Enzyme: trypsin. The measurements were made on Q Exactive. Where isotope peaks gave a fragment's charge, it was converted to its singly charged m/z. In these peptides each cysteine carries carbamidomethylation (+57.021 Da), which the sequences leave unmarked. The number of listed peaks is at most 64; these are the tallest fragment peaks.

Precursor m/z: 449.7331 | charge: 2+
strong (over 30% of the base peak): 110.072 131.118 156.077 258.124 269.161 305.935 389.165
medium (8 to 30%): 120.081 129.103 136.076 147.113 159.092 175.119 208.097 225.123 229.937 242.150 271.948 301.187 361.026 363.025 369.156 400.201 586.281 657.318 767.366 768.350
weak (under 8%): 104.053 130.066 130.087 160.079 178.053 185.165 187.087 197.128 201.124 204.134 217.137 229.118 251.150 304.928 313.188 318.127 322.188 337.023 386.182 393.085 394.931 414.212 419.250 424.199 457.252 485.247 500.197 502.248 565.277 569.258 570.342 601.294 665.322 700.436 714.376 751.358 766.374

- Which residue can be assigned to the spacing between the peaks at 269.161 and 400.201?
  A residue mass of 131.040, that of methionine (M), matches the observed gap of 131.040.

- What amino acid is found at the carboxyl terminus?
  It is histidine (H).

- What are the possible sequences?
  LQAWMIH 99%

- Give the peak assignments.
  156.077 -> y1 | 110.072 -> imm H | 269.161 -> y2 | 389.165 -> int. AWM | 657.318 -> y5 | 242.150 -> b2 | 159.092 -> imm W | 225.123 -> b2-NH3 | 400.201 -> y3 | 768.350 -> y6-NH3 | 586.281 -> y4 | 251.150 -> y2-H2O | 104.053 -> imm M | 386.182 -> int. QAW | 313.188 -> b3 | 502.248 -> int. AWMI

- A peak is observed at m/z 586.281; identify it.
  At m/z 586.281 the ion is y4, which denotes the last 4 residues (WMIH), charge 1+.

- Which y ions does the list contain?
  y1, y2, y3, y4 and y5.